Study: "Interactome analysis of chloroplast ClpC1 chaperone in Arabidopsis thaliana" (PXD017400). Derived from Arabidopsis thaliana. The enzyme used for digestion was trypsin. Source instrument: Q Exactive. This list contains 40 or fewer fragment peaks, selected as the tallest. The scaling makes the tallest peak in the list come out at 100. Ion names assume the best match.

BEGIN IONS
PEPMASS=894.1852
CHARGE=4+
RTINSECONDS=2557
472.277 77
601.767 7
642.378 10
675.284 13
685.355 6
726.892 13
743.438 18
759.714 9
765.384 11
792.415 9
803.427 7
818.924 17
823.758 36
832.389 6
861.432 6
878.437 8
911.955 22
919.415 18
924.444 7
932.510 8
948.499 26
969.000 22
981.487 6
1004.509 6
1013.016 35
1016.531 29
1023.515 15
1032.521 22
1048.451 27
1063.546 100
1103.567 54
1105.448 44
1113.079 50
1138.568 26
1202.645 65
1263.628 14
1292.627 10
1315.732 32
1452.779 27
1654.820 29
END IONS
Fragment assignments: 472.28 = y4; 601.77 = b12²⁺; 642.38 = y6; 675.28 = b13²⁺; 726.89 = y13²⁺; 743.44 = y7; 823.76 = y22³⁺; 919.42 = b9; 948.50 = y17²⁺; 981.49 = y27³⁺; 1004.51 = y18-NH3²⁺; 1013.02 = y18²⁺; 1016.53 = y9; 1048.45 = b10; 1063.55 = y19²⁺; 1103.57 = y10; 1105.45 = b11; 1113.08 = y20²⁺; 1202.65 = y11; 1263.63 = y23²⁺; 1315.73 = y12; 1452.78 = y13
Proposed sequence: SKAESETGEEGPM(+15.99)VTESDIQHIVSSWTGIPVEK, high
PTMs: oxidation on M13; Theoretical neutral mass: 3572.6828 Da; Precursor error: +8.1 ppm; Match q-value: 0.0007; Species: Arabidopsis thaliana; Measured neutral mass: 3572.712 Da; Order not shown by the fragments: S1-E6, T7-E9, S17-Q20, S25-W26, G28-I29, P30-K33